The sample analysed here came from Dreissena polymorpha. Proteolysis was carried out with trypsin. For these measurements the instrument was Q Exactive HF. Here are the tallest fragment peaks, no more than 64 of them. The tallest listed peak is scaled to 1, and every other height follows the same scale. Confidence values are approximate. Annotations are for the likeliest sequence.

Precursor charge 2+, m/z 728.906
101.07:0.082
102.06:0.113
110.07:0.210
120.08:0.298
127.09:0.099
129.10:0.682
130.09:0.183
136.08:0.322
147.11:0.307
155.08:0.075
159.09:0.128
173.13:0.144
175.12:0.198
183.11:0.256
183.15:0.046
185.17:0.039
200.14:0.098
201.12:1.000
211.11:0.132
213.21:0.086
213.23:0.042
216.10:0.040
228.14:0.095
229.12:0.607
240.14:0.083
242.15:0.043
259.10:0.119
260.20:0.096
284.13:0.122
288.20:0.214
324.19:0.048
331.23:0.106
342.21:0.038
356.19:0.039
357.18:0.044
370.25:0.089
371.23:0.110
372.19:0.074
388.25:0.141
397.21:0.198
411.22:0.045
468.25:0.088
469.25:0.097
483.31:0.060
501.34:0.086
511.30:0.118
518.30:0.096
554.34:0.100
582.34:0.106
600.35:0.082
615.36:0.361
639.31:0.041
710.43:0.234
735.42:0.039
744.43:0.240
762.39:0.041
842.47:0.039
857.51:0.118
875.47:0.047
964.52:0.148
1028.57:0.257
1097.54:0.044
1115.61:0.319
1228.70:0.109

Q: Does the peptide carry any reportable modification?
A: None to report.

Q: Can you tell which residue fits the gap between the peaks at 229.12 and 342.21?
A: The gap equals 113.09 and corresponds to leucine or isoleucine (L/I), which has a residue mass of 113.08.

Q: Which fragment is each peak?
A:
y_1 +K: 147.11
y_2 +I: 260.20
y_3 +Q: 388.25
y_4 +I: 501.34
y_6 +EN: 744.43
y_7 +I: 857.51
y_9 +GN: 1028.57
y_10 +S: 1115.61
y_11 +L: 1228.70
b_2 +EV: 229.12
b_3 +L: 342.21
y_1-H2O: 129.10
y_1-NH3: 130.09
y_3-H2O: 370.25
y_3-NH3: 371.23
b_2-H2O: 211.11
b_3-H2O: 324.19
b_4-H2O: 411.22
b_5-H2O: 468.25
a_1: 102.06
a_2: 201.12
int. NI-CO: 200.14
int. NI: 228.14
int. IQ: 242.15
int. SGN: 259.10
int. NIQ: 356.19
int. NIE: 357.18
int. LSGN: 372.19
immonium Q: 101.07

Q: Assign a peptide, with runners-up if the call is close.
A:
1. EVLSGNIENIQIK - very strong